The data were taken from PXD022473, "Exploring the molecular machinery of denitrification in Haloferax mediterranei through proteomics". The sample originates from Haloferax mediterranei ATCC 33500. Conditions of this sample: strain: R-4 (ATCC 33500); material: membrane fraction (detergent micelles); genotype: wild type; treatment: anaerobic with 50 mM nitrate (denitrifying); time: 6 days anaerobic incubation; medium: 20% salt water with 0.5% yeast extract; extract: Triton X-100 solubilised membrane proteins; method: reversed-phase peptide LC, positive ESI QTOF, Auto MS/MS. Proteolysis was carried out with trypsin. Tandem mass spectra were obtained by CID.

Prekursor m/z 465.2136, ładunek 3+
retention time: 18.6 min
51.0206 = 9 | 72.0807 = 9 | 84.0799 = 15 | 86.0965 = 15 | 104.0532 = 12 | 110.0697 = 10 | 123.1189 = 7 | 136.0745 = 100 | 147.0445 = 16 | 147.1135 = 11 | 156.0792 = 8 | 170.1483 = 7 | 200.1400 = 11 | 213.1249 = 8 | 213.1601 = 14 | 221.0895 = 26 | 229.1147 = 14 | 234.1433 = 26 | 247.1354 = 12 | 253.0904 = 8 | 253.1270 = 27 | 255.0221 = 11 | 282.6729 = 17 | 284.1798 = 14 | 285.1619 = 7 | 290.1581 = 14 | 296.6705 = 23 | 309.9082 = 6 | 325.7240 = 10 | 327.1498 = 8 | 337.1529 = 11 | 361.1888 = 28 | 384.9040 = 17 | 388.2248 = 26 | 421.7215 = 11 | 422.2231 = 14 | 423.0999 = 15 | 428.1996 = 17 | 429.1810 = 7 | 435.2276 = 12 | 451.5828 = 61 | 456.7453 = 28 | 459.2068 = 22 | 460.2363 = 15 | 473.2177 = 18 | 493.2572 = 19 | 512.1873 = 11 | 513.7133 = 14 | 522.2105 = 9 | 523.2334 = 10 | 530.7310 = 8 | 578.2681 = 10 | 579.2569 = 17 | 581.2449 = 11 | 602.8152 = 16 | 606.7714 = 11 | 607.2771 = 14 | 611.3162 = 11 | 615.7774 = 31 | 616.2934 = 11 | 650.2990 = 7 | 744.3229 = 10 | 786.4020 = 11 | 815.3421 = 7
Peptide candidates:
  YGIDHSAATEDSK (very high)
Elemental formula: C58H88N16O24 | Precursor error: +2.3 ppm | Share of listed intensity explained: 38% | Bond coverage: 10 of 12 | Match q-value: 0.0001 | Stretches of unproven order: H5-S6, T9-E10
Fragment assignments: 136.0745: Imm-Y, 615.7774: y12²⁺, 234.1433: y2, 221.0895: b2, 459.2068: precursor-H2O³⁺, 473.2177: y9²⁺, 579.2569: y5, 84.0799: Imm-K-NH3, 86.0965: Imm-L/I, 607.2771: y12-NH3²⁺, 337.1529: b6²⁺, 147.1135: y1, 606.7714: y12-H2O²⁺, 523.2334: b10²⁺, 110.0697: Imm-H, 744.3229: b7, 578.2681: y11-H2O²⁺, 522.2105: y10-NH3²⁺, 530.7310: y10²⁺, 650.2990: y6